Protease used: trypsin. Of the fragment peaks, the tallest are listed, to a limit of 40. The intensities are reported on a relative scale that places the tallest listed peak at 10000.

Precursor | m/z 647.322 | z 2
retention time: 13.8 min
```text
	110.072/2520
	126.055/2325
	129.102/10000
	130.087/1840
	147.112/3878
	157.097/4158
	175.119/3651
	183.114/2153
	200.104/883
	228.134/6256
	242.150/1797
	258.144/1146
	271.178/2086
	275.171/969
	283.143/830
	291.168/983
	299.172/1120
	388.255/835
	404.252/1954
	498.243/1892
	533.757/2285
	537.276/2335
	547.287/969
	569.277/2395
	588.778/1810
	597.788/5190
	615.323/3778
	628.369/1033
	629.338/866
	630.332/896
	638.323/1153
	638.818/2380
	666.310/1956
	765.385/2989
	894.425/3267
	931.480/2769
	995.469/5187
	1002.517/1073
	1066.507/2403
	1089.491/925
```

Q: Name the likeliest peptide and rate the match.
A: {"VGAATETEMKEK": "almost certain, 99%"}

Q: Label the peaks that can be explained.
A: 147.11 -> y1; 404.25 -> y3; 765.39 -> y6; 894.43 -> y7; 995.47 -> y8; 498.24 -> y8^2; 1066.51 -> y9; 533.76 -> y9^2; 569.28 -> y10^2; 597.79 -> y11^2; 157.10 -> b2; 228.13 -> b3; 299.17 -> b4; 130.09 -> y1-NH3; 258.14 -> y2-H2O; 588.78 -> y11-H2O^2; 129.10 -> a2; 271.18 -> a4; 638.32 -> precursor-H2O^2; 200.10 -> int GAA

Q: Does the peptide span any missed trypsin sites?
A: 1 found, after K10.

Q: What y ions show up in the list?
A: y1, y3, y6, y7, y8, y9, y10 and y11.

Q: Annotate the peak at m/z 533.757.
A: Identity of m/z 533.757: y9^2 - the last 9 residues (ATETEMKEK), charge 2+.